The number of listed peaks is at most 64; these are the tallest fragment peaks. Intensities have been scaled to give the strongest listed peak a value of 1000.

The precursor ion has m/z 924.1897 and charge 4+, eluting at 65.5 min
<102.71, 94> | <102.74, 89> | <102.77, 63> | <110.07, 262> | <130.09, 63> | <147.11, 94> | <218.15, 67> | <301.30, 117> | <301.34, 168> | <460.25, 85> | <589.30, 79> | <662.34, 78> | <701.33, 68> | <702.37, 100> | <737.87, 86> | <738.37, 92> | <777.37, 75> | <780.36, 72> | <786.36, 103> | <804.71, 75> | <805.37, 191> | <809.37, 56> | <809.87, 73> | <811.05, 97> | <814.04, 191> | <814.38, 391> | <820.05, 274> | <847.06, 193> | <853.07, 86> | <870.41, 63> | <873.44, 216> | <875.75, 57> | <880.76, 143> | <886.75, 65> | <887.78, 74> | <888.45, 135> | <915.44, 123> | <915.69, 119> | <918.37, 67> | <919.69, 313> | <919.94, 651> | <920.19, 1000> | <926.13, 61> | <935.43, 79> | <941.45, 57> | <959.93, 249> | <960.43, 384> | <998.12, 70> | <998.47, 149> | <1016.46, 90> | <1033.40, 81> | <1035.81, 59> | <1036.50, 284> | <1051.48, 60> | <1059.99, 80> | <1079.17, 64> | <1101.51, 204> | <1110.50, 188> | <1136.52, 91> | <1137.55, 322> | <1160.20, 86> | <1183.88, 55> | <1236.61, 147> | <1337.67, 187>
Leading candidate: SDRYSGHDDLIRSDVSDISTHTVTYGNIEGNAAK - 0.99
PTMs: none; Molecular formula: C154H241N47O59; Precursor error: -0.2 ppm; Bond coverage: 17 of 33; Order not fixed by the main ion series: S1-D8, L10-D14, V15-D17, G26-N27, G30-A32
Ions assigned:
110.07  imm(H)
130.09  y1-NH3
147.11  y1
218.15  y2
460.25  y5
589.30  y6
702.37  y7
737.87  y14++
738.37  y14++ 13C
786.36  b21+++
809.37  b14++
809.87  b14++ 13C
820.05  b22+++
853.07  b23+++
873.44  y9
886.75  b24+++
887.78  y25+++
888.45  y17++
918.37  b8
919.69  precursor-H2O++++
919.94  precursor-NH3++++
920.19  precursor-NH3++++ 13C
926.13  y26+++
959.93  b17++
960.43  b17++ 13C
998.12  b27+++
1016.46  b18++
1033.40  b9
1035.81  b28+++
1036.50  y10
1051.48  b19-NH3++
1059.99  b19++
1101.51  b20-H2O++
1110.50  b20++
1137.55  y11
1236.61  y12
1337.67  y13

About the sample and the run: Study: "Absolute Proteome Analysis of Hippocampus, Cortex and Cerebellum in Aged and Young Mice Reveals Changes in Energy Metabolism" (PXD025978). The sample under study is from Mus musculus. Conditions of this sample: strain: C57BL/10J; extract: SDS lysate, MED FASP LysC and trypsin digest. Proteins were subjected to digestion with trypsin. Instrument: Q Exactive HF (fragmentation by HCD).